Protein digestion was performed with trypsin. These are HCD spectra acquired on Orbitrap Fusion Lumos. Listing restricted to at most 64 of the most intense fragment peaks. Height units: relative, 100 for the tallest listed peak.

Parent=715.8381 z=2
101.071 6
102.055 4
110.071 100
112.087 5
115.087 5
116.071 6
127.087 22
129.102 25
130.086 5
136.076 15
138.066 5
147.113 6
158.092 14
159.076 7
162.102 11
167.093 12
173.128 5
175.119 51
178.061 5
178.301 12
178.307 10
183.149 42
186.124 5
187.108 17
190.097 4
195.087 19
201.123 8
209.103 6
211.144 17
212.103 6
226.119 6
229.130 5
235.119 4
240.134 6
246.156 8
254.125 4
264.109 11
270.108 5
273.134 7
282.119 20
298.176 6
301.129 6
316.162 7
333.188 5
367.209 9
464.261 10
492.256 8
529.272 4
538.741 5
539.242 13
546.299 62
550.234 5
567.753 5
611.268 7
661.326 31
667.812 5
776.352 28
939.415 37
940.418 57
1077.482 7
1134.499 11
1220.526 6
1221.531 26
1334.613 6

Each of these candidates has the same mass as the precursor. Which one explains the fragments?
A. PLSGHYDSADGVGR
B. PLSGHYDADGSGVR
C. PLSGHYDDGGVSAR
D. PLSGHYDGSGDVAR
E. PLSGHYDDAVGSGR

Choice C, PLSGHYDDGGVSAR.

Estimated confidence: 0.99
Fragment assignments:
imm(H): 110.071
imm(R-NH3): 112.087
imm(Y): 136.076
y(1)-NH3+: 158.092
internal SA: 159.076
internal GH-CO: 167.093
internal LS-CO: 173.128
y(1)+: 175.119
a(2)+: 183.149
internal VS: 187.108
internal GH: 195.087
internal LS: 201.123
b(2)+: 211.144
y(2)-NH3+: 229.130
y(2)+: 246.156
internal SGH-H2O: 264.109
internal HY-CO: 273.134
internal SGH: 282.119
b(3)+: 298.176
internal HY: 301.129
y(3)-NH3+: 316.162
y(3)+: 333.188
a(5)+: 464.261
b(5)+: 492.256
y(6)-NH3+: 529.272
y(10)++: 538.741
y(6)+: 546.299
y(7)+: 661.326
y(8)+: 776.352
y(9)+: 939.415
y(12)+: 1220.526